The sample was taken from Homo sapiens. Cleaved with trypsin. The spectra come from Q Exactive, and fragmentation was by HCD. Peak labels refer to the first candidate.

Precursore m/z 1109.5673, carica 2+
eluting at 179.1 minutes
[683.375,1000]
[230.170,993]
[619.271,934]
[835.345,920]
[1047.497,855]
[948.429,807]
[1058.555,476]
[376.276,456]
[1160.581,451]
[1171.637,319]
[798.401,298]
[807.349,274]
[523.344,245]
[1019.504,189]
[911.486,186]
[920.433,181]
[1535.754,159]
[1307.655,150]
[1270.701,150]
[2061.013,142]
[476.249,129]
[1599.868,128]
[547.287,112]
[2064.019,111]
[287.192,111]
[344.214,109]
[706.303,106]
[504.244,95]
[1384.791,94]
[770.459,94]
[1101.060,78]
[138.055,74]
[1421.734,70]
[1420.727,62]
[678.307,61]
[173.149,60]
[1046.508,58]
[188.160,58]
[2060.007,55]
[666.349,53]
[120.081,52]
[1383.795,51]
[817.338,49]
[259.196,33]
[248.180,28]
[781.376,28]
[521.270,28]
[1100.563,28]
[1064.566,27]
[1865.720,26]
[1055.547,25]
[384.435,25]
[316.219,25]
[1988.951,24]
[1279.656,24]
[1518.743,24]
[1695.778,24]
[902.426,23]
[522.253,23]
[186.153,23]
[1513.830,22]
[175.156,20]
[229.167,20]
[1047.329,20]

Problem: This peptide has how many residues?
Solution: Residues: 15.

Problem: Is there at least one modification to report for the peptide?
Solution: Yes, record a TMT 6/10/11-plex tag on the N-terminus, carbamidomethylation on C3, carbamidomethylation on C13 and a TMT 6/10/11-plex tag on K15.

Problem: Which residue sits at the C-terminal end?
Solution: Lysine (K).

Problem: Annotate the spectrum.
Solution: {"683.375": "y3", "230.170": "cleaved tag", "619.271": "b4", "835.345": "b6", "1047.497": "b8", "948.429": "b7", "1058.555": "y6", "376.276": "y1", "1160.581": "b9", "1171.637": "y7", "798.401": "y4", "807.349": "a6", "523.344": "y2", "1019.504": "a8", "911.486": "y5", "920.433": "a7", "1535.754": "b12", "1307.655": "b10", "1270.701": "y8", "476.249": "a3", "1599.868": "y11", "287.192": "b1", "344.214": "b2", "706.303": "b5", "504.244": "b3", "1101.060": "precursor-NH3^2", "1421.734": "b11+i", "1420.727": "b11", "678.307": "a5", "666.349": "y3-NH3", "120.081": "Imm-F", "1383.795": "y9", "817.338": "b6-H2O", "259.196": "a1", "781.376": "y4-NH3", "1100.563": "precursor-H2O^2", "316.219": "a2", "1279.656": "a10", "1695.778": "b13"}

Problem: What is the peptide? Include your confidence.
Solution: (+229.16)-GGC(+57.02)DSELVIFLDC(+57.02)FK(+229.16)
Probability: 99%